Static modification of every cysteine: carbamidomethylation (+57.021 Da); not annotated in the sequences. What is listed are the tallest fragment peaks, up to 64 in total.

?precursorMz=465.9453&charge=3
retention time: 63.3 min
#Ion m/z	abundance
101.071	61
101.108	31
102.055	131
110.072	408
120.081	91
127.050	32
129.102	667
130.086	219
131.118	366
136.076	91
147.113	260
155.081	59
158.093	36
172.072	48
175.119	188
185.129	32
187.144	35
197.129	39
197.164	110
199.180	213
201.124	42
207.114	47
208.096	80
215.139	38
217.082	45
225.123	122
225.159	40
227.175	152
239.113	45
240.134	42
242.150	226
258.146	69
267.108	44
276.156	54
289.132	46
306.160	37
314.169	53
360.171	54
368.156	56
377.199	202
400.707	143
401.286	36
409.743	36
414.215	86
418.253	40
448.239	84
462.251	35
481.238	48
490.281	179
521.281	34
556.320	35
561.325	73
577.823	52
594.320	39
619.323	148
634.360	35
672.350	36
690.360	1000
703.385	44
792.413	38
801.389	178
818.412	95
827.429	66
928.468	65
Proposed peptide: KLLLTHEIATEK 99%
Molecular formula: C63H110N16O19; Calculated mass: 1394.8133 Da; Precursor error: +0.5 ppm; Bond coverage: 11 of 11; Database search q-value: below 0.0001; Measured neutral mass: 1394.814 Da
Annotation: 101.108 -> a1, 102.055 -> immonium E, 110.072 -> immonium H, 129.102 -> y1-H2O, 130.086 -> y1-NH3, 147.113 -> y1, 185.129 -> internal-IA, 187.144 -> internal-LT-CO, 197.129 -> internal-LT-H2O, 199.180 -> internal-LL-CO, 215.139 -> internal-LT, 225.159 -> b2-NH3, 227.175 -> internal-LL, 239.113 -> internal-TH, 258.146 -> y2-H2O, 267.108 -> internal-HE, 276.156 -> y2, 314.169 -> internal-EIA, 360.171 -> y3-NH3, 368.156 -> internal-THE, 377.199 -> y3, 409.743 -> b7-NH3^2, 414.215 -> y7^2, 418.253 -> b7^2, 448.239 -> y4, 481.238 -> internal-LTHE, 521.281 -> y9^2, 561.325 -> y5, 577.823 -> y10^2, 634.360 -> y11^2, 672.350 -> y6-H2O, 690.360 -> y6, 827.429 -> y7, 928.468 -> y8

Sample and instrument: This one is from Glycine max. Sample conditions: material: leaf; setting: growth chamber, vermiculite; time: 28 days after planting. Proteins were subjected to digestion with trypsin. The peptides were measured on Q Exactive HF.